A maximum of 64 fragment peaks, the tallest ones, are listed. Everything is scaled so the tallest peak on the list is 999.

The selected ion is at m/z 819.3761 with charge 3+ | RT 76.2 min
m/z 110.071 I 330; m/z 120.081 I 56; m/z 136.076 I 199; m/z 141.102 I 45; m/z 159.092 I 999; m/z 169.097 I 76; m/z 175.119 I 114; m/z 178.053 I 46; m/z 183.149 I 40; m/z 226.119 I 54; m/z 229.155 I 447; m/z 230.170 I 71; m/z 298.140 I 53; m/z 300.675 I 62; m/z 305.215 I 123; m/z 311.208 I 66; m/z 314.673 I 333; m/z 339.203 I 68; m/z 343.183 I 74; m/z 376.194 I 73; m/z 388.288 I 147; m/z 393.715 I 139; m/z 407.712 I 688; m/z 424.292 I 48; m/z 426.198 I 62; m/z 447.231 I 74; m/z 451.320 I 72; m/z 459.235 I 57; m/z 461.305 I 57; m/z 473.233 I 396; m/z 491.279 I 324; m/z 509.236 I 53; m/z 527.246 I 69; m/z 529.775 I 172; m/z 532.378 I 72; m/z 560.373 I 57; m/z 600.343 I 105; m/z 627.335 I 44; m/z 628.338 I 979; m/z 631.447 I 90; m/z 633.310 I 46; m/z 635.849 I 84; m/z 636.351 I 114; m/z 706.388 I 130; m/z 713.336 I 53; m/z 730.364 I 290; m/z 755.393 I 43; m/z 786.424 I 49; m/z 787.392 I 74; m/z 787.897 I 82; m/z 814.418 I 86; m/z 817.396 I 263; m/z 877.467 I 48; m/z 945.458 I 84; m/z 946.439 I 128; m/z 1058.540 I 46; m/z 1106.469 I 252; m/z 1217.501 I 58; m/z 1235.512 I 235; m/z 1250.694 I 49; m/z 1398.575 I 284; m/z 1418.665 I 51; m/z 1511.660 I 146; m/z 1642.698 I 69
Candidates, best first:
* (tmtpro)-ADHWMLYEC(cam)ESPWAGGSR [0.99]
Modifications: a TMTpro tag on the N-terminus and carbamidomethylation on C9 | Molecular formula: C102[13C]7H155N27[15N]2O32S2 | Theoretical neutral mass: 2455.1010 Da | Precursor error: +2.2 ppm | Intensity explained: 71% | Bond coverage: 14 of 17 | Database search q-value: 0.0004 | Protein: Acyl-coenzyme A thioesterase 8 (Acot8, P58137) | Organism: Mus musculus | Neutral mass: 2455.106 Da | Residues the ladder does not order: A1-D2, G15-S17
Peak labels: immonium H = 110.07, immonium Y = 136.08, immonium W = 159.09, y1 = 175.12, intact tag = 305.22, b3^2+ = 314.67, y4 = 376.19, b4^2+ = 407.71, y5 = 447.23, b5^2+ = 473.23, b2 = 491.28, b6^2+ = 529.78, a3 = 600.34, b3 = 628.34, y6 = 633.31, y7-17 = 713.34, y7 = 730.36, a4 = 786.42, b4 = 814.42, y8 = 817.40, b5 = 945.46, y9 = 946.44, b6 = 1058.54, y10 = 1106.47, y11-18 = 1217.50, y11 = 1235.51, y12 = 1398.58, y13 = 1511.66, y14 = 1642.70

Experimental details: Species in the dataset: Acyrthosiphon pisum and Mus musculus. Sample details: material: tissue membrane protein fraction (pooled TMT mix of six tissues); tmt channels: kidney, heart, brain, liver, brown adipose tissue, white adipose tissue (2 replicates each), tissue mixture; extract: SDC-ACE enriched de-palmitoylated peptides; method: TMTpro labelling, high pH RP fractionation, Orbitrap Exploris 480, HCD; fraction: high pH fraction 04. Protease: trypsin. Which fragmentation method? HCD.